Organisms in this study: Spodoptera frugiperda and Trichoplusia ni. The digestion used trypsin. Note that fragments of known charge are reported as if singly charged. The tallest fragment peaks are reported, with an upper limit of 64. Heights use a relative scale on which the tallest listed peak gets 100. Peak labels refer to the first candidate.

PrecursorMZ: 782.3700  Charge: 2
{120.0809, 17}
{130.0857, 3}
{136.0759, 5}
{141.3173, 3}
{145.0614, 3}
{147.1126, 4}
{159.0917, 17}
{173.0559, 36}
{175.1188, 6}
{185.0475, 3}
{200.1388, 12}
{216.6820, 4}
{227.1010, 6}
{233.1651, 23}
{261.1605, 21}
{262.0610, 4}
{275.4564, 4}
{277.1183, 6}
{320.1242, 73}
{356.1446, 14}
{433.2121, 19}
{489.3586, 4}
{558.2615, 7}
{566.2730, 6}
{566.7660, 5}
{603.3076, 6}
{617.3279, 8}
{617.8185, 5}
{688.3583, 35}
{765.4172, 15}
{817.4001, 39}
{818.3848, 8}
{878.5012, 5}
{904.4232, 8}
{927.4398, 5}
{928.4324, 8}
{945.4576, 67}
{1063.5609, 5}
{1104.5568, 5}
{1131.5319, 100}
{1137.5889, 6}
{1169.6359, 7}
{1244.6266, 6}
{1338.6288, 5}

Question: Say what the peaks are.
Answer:
175.1188	y1
688.3583	y6
817.4001	y7
945.4576	y8
1131.5319	y9
566.2730	y9++
1244.6266	y10
173.0559	b1
320.1242	b2
433.2121	b3
927.4398	y8-H2O
928.4324	y8-NH3
145.0614	a1
233.1651	int FL-CO
261.1605	int FL
120.0809	immonium F
159.0917	immonium W

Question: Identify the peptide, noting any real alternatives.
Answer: [Carbamyl]-EFLWQEGHTAFR (90%)

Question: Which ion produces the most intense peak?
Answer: The ion observed at m/z 1131.5319 is y9. It represents the last 9 residues (WQEGHTAFR), charge 1+.

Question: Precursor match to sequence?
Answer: Error in ppm: -0.8 (calculated m/z 782.3706).